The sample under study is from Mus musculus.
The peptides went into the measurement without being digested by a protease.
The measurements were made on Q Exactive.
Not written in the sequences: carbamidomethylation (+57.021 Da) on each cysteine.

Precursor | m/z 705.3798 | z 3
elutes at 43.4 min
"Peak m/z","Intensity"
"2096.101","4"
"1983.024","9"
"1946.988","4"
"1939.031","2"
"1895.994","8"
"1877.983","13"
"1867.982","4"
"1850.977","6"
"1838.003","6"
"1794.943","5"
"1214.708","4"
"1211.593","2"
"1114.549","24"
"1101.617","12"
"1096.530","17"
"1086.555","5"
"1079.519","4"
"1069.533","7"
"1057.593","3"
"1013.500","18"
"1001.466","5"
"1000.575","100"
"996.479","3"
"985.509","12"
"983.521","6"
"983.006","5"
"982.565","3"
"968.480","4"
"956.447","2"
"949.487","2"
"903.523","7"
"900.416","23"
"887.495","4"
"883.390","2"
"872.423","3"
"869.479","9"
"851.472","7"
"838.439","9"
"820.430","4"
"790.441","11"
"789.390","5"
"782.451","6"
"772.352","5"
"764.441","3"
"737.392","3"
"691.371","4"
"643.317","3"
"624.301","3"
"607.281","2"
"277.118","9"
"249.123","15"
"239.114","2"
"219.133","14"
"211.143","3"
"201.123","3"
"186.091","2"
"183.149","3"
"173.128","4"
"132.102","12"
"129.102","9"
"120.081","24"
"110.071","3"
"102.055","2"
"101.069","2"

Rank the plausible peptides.
FEKTHEQLTPLVRSAGTSL
Confidence: 0.99

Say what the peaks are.
102.055,Imm-E
110.071,Imm-H
120.081,Imm-F
132.102,y_1
183.149,internal PL-CO
201.123,y_2-H2O
211.143,internal PL
219.133,y_2
239.114,internal TH
249.123,a_2
277.118,b_2
643.317,b_5
691.371,y_7
790.441,y_8
872.423,a_7
883.390,b_7-NH3
900.416,b_7
903.523,y_9
982.565,y_10-H2O
983.006,b_18-H2O 2+
985.509,a_8
996.479,b_8-NH3
1000.575,y_10
1013.500,b_8
1086.555,a_9
1096.530,b_9-H2O
1101.617,y_11
1114.549,b_9
1211.593,b_10
1214.708,y_12
1794.943,b_16
1838.003,y_17
1877.983,b_17-H2O
1895.994,b_17
1983.024,b_18